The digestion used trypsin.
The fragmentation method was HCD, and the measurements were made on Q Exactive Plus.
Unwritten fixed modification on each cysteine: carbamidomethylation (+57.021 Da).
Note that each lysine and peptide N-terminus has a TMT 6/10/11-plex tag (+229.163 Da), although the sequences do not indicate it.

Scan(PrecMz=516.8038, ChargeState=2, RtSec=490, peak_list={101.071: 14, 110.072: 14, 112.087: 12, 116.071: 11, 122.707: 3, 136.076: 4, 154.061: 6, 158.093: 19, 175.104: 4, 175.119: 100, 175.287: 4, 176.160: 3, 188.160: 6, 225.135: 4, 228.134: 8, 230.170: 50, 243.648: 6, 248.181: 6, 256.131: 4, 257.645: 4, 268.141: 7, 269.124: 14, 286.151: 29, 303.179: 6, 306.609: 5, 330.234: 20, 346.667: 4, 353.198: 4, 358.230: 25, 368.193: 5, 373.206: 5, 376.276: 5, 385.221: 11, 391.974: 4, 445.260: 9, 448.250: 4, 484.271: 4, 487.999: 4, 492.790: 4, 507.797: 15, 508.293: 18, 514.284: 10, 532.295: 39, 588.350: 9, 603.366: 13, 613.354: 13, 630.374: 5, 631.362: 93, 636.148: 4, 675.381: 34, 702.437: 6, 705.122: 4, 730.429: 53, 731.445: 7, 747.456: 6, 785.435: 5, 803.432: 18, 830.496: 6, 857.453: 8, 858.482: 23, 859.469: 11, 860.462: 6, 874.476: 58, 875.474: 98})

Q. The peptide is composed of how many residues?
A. The peptide has 7 residues.

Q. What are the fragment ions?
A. {"101.071": "Q immonium", "112.087": "R-17 immonium", "158.093": "y1-17", "175.119": "y1", "228.134": "internal VQ", "230.170": "intact tag", "286.151": "y2-17", "303.179": "y2", "330.234": "a1", "358.230": "b1", "373.206": "internal SSVV", "385.221": "y3-17", "445.260": "b2", "507.797": "prec-18^2+", "508.293": "prec-17^2+", "514.284": "b3-18", "532.295": "b3", "588.350": "y5", "603.366": "a4", "613.354": "b4-18", "631.362": "b4", "675.381": "y6", "702.437": "a5", "730.429": "b5", "830.496": "a6", "858.482": "b6"}

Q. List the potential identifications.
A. QSSVVQR (confidence 0.99)

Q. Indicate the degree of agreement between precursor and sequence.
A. Theoretical m/z = 516.8036, thus error = +0.4 ppm.

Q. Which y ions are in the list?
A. y1, y2, y5 and y6.

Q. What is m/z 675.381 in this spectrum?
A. Ion y6 is the peak at m/z 675.381: the last 6 residues (SSVVQR), charge 1+.